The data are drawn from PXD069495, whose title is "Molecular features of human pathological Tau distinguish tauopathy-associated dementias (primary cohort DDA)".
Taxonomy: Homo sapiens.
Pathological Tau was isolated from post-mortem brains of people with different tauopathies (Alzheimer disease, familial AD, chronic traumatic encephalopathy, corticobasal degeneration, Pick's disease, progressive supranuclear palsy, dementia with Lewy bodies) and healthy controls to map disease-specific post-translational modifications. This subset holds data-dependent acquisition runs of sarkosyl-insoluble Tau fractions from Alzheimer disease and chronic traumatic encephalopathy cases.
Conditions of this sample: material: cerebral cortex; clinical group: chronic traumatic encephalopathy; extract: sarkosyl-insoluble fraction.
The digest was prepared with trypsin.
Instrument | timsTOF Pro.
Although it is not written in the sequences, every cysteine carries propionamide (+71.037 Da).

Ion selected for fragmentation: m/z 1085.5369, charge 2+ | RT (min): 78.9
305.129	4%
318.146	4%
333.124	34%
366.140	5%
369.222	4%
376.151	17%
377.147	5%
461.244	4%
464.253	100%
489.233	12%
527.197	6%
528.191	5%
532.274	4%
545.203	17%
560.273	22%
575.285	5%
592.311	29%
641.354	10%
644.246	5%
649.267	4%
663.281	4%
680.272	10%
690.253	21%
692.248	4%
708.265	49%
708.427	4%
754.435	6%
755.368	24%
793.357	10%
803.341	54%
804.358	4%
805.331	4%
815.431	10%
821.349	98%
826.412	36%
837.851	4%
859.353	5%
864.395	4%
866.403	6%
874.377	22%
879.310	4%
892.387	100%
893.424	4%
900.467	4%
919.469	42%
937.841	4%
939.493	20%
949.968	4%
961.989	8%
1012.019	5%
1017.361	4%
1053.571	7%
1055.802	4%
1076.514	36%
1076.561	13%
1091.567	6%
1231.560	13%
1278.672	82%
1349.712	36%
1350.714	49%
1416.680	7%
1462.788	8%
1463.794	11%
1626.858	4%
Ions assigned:
464.253,y4
592.311,y5 +Q
755.368,y6 +Y
826.412,y7 +A
939.493,y8 +I
1278.672,y11 +PEI
1349.712,y12 +A
1462.788,y13 +I
919.469,y16(2+) +PDY
333.124,b3 +CGT
545.203,b5 +PD
708.265,b6 +Y
821.349,b7 +I
892.387,b8 +A
1231.560,b11 +PEI
575.285,y5-NH3
527.197,b5-H2O
690.253,b6-H2O
803.341,b7-H2O
874.377,b8-H2O
305.129,a3
680.272,a6
793.357,a7
864.395,a8
1076.514,precursor-H2O(2+)
318.146,int. PYG
376.151,int. PDY
489.233,int. PDYI
560.273,int. PDYIA
1350.714,y12 iso1
1463.794,y13 iso1
Leading candidate: CGTPDYIAPEIIAYQPYGK
Certainty: confident, 99%
Mods: only the fixed ones
Share of listed intensity explained: 85%
Bond coverage: 10 of 18
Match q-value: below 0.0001
Precursor neutral mass: 2169.059 Da
Specificity: one end was not made by the enzyme
Residues whose order the peaks leave open: C1-T3, P4-D5, P9-I11, P16-K19